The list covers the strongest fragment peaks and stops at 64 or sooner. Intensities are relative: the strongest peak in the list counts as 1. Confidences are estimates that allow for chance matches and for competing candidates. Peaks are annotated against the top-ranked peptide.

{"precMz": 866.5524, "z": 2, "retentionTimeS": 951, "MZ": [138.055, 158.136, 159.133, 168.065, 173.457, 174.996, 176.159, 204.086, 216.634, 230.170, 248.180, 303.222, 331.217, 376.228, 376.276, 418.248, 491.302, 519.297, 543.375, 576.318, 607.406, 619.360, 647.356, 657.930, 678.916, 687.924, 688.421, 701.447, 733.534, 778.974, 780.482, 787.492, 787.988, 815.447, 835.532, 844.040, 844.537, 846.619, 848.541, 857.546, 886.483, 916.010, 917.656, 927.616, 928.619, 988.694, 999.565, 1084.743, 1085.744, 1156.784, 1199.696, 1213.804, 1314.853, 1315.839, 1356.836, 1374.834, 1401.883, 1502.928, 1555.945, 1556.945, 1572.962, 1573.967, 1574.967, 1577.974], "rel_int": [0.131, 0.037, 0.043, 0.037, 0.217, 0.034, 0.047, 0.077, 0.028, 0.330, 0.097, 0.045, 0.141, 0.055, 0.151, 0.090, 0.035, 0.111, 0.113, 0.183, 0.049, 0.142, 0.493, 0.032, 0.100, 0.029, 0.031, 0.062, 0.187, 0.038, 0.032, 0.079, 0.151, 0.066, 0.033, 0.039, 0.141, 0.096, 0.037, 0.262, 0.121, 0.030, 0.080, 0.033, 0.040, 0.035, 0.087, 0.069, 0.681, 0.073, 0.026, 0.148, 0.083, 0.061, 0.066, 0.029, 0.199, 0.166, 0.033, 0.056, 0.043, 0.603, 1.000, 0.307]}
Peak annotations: 376.276 = y1; 733.534 = y2; 846.619 = y3; 917.656 = y4; 988.694 = y5; 1085.744 = y6; 543.375 = y6^2; 1156.784 = y7; 1213.804 = y8; 607.406 = y8^2; 1314.853 = y9; 657.930 = y9^2; 1401.883 = y10; 701.447 = y10^2; 331.217 = b1; 418.248 = b2; 519.297 = b3; 576.318 = b4; 647.356 = b5; 815.447 = b7; 886.483 = b8; 999.565 = b9; 1356.836 = b10; 678.916 = b10^2; 303.222 = a1; 491.302 = a3; 619.360 = a5; 857.546 = parent-H2O^2; 230.170 = whole tag
Assignment: [+229.1629]-TSTGAPAAIK[+229.1629]K[+229.1629], 99%
Mods: a TMT 6/10/11-plex tag on the N-terminus, a TMT 6/10/11-plex tag on K10 and a TMT 6/10/11-plex tag on K11
Monoisotopic mass: 1731.0863 Da
Explained intensity: 52%
Backbone bonds with an ion: 10 of 10
Source protein: Macrophage-capping protein (CAPG, P40121)
Protein positions: 128-138
Protein's organism: Homo sapiens
Neutral mass: 1731.090 Da
Stretches of unproven order: none

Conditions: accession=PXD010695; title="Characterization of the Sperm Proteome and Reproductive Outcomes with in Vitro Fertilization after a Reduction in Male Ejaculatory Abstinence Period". The analysed material came from Homo sapiens. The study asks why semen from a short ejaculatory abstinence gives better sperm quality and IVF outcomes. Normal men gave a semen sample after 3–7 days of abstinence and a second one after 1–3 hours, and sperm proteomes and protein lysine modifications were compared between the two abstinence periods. Sample details: material: sperm from semen; clinical group: normal. Digestion: trypsin. Run on Orbitrap Fusion, fragmented with HCD.